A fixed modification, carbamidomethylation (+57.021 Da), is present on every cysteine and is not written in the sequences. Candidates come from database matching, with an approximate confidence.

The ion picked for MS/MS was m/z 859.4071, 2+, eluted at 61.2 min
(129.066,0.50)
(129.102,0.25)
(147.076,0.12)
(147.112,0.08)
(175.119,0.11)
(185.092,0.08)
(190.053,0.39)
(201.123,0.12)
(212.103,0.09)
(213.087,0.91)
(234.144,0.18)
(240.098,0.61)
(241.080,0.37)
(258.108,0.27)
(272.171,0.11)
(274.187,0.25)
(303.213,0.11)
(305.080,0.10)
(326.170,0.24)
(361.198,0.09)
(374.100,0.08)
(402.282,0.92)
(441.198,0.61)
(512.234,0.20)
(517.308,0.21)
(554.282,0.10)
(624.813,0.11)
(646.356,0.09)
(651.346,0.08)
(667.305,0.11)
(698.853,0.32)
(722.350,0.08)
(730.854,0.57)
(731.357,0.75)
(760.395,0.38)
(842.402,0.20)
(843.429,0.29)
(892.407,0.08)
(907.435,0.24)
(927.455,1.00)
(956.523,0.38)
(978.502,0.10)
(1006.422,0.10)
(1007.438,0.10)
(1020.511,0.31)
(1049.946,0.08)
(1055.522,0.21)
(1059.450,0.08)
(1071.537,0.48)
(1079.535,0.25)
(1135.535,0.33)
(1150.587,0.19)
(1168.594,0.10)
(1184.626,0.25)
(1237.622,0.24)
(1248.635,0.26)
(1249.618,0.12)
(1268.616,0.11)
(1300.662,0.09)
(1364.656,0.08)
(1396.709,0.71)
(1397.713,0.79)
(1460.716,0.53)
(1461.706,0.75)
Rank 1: EQPDLDLM[Oxidation]NEDVRK - very high
Chemical formula: C70H116N20O28S
Calculated monoisotopic mass: 1716.7989 Da
Precursor error: +0.5 ppm
Cleavages seen: 11 of 13
Order taken from the database: E1-Q2, P3-D4
Fragment ions:
129.10: y1-H2O
147.11: y1
240.10: b2-H2O
241.08: b2-NH3
258.11: b2
303.21: y2
326.17: int(PDL)
402.28: y3
441.20: int(PDLD)
517.31: y4
554.28: int(PDLDL)
624.81: y10^2
646.36: y5
698.85: y12-CH4SO^2
722.35: y12-NH3^2
730.85: y12^2
731.36: y12^2+i
760.40: y6
843.43: y7-CH4SO
907.44: y7
1020.51: y8
1071.54: y9-CH4SO
1135.54: y9
1184.63: y10-CH4SO
1248.64: y10
1396.71: y12-CH4SO
1397.71: y12-CH4SO+i
1460.72: y12

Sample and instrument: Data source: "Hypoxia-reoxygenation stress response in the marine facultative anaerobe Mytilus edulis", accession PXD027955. The biological material was derived from Mytilus edulis. Experimental condition: material: digestive gland mitochondria; extract: phosphoprotein enrichment; treatment: hypoxia-reoxygenation (10 min anoxia, 15 min reoxygenation). Proteins were subjected to digestion with trypsin. Instrument = Q Exactive.